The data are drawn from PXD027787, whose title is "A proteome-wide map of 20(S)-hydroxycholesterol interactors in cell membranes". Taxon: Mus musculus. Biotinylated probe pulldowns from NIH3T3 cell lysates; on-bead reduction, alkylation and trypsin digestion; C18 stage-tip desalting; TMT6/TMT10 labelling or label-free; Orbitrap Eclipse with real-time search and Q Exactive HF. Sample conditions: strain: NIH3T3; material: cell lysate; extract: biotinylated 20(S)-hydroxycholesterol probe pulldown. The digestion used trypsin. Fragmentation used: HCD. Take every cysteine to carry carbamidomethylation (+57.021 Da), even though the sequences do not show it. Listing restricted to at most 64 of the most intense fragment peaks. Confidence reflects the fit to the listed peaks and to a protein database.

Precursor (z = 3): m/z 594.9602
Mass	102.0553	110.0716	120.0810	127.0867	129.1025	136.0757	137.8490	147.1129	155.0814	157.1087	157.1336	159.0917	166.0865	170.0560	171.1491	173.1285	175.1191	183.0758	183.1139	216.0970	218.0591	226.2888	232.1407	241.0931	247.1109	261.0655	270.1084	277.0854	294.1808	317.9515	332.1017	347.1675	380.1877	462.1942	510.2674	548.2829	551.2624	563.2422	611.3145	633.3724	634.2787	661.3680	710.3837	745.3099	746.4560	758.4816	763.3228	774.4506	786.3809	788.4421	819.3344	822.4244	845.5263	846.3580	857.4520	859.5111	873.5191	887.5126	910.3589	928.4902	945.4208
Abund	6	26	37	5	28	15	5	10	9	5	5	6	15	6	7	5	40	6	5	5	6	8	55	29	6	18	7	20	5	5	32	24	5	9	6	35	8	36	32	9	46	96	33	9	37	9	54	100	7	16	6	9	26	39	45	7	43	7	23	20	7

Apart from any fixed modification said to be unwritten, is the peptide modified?
Yes. On the peptide: oxidation on M8.

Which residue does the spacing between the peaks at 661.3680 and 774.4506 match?
Taking the difference yields 113.0826, in agreement with leucine or isoleucine (L/I), residue mass 113.0841.

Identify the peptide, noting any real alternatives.
RDYLLLVM[Oxidation]EATDDGR (0.99)

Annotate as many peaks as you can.
imm. E 102.0553, imm. Y 136.0757, y1-H2O 157.1087, y1 175.1191, y2 232.1407, int. VM[Oxidation] 247.1109, int. M[Oxidation]E 277.0854, y3 347.1675, y4 462.1942, b4 548.2829, y5 563.2422, a5 633.3724, y6 634.2787, b5 661.3680, y7-H2O 745.3099, a6 746.4560, y7 763.3228, b6 774.4506, a7 845.5263, y8-CH4SO 846.3580, b7 873.5191, y8 910.3589